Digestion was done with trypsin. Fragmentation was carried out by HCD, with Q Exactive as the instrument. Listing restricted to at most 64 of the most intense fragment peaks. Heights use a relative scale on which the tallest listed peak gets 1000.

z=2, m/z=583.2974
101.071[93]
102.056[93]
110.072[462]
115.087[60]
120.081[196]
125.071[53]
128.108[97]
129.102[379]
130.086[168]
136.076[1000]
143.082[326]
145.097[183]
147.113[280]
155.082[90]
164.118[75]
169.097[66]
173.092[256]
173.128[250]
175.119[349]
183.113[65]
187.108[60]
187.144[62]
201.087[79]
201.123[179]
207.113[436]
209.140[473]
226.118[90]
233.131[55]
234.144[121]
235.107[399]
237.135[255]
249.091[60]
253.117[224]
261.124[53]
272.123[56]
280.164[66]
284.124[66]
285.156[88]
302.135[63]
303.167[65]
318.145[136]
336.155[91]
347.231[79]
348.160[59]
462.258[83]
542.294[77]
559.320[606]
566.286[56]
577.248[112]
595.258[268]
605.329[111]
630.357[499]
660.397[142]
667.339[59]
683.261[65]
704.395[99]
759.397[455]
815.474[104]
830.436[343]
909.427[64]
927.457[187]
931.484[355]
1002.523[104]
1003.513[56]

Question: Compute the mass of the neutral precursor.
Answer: Computed: 1164.580 Da. Method: (m/z − 1.00728) × 2.

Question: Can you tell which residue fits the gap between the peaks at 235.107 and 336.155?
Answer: The difference is 101.048, which corresponds to threonine (T), residue mass 101.048.

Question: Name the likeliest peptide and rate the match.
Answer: YATAEAPSSIR 99%

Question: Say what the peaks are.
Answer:
- 175.12: y1
- 559.32: y5
- 280.16: y5++
- 630.36: y6
- 759.40: y7
- 830.44: y8
- 931.48: y9
- 1002.52: y10
- 235.11: b2
- 336.16: b3
- 542.29: y5-NH3
- 318.15: b3-H2O
- 207.11: a2
- 145.10: int(AT-CO)
- 155.08: int(AT-H2O)
- 169.10: int(AP)
- 173.09: int(AT)
- 173.13: int(SI-CO)
- 183.11: int(SI-H2O)
- 201.09: int(AE)
- 201.12: int(SI)
- 272.12: int(AEA)
- 284.12: int(TAE-H2O)
- 302.14: int(TAE)
- 102.06: imm E
- 136.08: imm Y

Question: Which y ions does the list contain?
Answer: y1, y5, y6, y7, y8, y9 and y10.

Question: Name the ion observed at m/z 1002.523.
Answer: m/z 1002.523 = y10; the last 10 residues (ATAEAPSSIR), charge 1+.